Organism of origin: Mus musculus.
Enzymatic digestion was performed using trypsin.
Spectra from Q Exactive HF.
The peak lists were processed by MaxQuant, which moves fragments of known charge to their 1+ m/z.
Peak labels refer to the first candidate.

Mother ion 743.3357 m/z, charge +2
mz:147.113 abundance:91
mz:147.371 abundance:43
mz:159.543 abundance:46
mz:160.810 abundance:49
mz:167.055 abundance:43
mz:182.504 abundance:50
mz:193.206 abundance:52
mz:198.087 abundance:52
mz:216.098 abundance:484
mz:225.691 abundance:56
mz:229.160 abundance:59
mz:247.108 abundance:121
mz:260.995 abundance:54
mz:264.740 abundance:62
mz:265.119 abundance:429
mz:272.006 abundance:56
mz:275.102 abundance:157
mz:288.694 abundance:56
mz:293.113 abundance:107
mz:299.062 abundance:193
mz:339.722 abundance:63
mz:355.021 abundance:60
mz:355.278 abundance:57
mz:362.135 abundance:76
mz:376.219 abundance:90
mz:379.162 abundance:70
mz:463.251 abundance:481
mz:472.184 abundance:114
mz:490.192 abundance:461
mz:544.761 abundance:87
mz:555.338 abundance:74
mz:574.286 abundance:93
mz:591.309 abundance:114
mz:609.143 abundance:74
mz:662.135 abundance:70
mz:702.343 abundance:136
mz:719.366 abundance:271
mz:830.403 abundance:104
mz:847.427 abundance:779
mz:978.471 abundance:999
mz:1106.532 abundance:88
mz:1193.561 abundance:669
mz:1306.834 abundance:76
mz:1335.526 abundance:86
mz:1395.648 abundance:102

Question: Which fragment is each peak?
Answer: 147.113 -> y1, 376.219 -> y3, 463.251 -> y4, 591.309 -> y5, 719.366 -> y6, 847.427 -> y7, 978.471 -> y8, 1106.532 -> y9, 1193.561 -> y10, 293.113 -> b2, 574.286 -> y5-NH3, 702.343 -> y6-NH3, 830.403 -> y7-NH3, 544.761 -> y9-H2O(2+), 275.102 -> b2-H2O, 362.135 -> b3-H2O, 490.192 -> b4-H2O, 265.119 -> a2, 198.087 -> SQ-H2O internal, 216.098 -> SQ internal, 379.162 -> YSQ internal

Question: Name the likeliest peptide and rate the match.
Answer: EYSQMQQQSTQK [secure, 99%]